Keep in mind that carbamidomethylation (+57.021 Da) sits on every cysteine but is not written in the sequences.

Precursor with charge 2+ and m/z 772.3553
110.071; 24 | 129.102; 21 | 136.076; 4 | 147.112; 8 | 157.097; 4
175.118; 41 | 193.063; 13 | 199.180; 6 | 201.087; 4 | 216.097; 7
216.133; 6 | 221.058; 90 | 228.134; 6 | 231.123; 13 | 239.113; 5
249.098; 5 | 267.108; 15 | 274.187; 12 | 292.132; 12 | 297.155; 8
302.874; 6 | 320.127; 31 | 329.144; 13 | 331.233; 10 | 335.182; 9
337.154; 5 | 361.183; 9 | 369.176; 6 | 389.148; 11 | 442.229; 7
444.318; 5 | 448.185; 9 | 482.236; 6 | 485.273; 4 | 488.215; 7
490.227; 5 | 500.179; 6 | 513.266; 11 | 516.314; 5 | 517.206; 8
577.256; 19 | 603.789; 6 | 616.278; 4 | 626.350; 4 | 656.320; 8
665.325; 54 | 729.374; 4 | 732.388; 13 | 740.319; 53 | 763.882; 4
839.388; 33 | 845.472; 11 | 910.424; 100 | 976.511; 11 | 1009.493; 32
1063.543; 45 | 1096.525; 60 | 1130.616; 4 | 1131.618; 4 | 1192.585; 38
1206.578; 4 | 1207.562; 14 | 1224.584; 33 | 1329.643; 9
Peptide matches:
1. M(+31.99)GVQSVAVYSEADR: 0.85
2. something unlisted: 0.15
Molecular formula: C63H102N18O25S
Precursor mass error: -1.5 ppm
Matched intensity: 60%
Bonds covered: 11 of 13
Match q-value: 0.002
Protein: Methylcrotonoyl-CoA carboxylase subunit alpha, mitochondrial (Mccc1, Q99MR8)
Position in protein: 67-80
Taxon: Mus musculus
Neutral mass: 1542.696 Da
Order not shown by the fragments: M1-G2, A12-D13
Matched peaks:
* 129.102 = internal GV-CO
* 136.076 = immonium Y
* 157.097 = internal GV
* 175.118 = y1
* 193.063 = a2
* 201.087 = internal EA
* 216.097 = internal QS
* 221.058 = b2
* 228.134 = internal VQ
* 292.132 = a3
* 320.127 = b3
* 361.183 = y3
* 448.185 = b4
* 490.227 = y4
* 517.206 = b5-H2O
* 577.256 = y5
* 603.789 = y11-H2O^2
* 616.278 = b6-H2O
* 740.319 = y6
* 839.388 = y7
* 910.424 = y8
* 1009.493 = y9
* 1096.525 = y10
* 1206.578 = y11-H2O
* 1207.562 = y11-NH3
* 1224.584 = y11

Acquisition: The sample material stems from Mus musculus. Enzymatic digestion was performed using trypsin. Setup: Q Exactive, HCD.